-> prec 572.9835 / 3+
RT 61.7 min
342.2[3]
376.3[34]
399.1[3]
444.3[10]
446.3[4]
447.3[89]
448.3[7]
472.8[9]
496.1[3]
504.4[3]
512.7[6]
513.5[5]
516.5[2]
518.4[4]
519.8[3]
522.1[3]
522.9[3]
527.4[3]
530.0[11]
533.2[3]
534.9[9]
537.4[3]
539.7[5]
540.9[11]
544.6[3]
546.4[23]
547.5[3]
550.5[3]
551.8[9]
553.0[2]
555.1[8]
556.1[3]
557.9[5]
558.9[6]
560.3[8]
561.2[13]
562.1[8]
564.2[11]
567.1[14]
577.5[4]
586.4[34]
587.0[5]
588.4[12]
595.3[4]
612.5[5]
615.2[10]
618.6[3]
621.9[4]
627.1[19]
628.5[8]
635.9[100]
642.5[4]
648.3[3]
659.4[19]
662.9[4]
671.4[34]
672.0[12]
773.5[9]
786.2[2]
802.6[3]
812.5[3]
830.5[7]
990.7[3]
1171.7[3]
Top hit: [+229.1629]-AC[+57.0215]VVNGPDEVAK[+229.1629] (almost certain, 99%)
Modifications: a TMT 6/10/11-plex tag on the N-terminus, carbamidomethylation on C2 and a TMT 6/10/11-plex tag on K12
Chemical formula: C68[13C]8H127N17[15N]2O23S
Error: +0.3 ppm
Source protein: Isoform 2 of F-box only protein 38 (FBXO38, Q6PIJ6-2)
Location: 802-813
Precursor neutral mass: 1715.929 Da
Fragment assignments: y1 (376.3), y6++ (444.3), y2 (447.3), y2 isotope (448.3), y7++ (472.8), y8++ (530.0), y3 (546.4), y3 isotope (547.5), b3 (560.3), p-H2O+++ (567.1), b9++ (586.4), b10-H2O++ (627.1), b10++ (635.9), b4 (659.4), b11++ (671.4), b5 or y5-NH3 (773.5), b6-H2O (812.5), b6 (830.5)

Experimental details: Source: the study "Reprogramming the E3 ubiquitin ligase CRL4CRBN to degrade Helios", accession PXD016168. Material from Homo sapiens was analysed. Recorded for this sample: run type: fraction series; strain: Jurkat; material: cells; health: T-cell acute lymphoblastic leukemia cell line; time: 4 hours; tmt channels: vehicle (DMSO) x3, ALV1 1 µM, ALV2 1 µM; fraction: 19. Protein cleavage by trypsin. The fragmentation method was CID, and the measurements were made on Orbitrap Fusion Lumos. Fragments were measured at unit resolution, so match them within 0.5 m/z.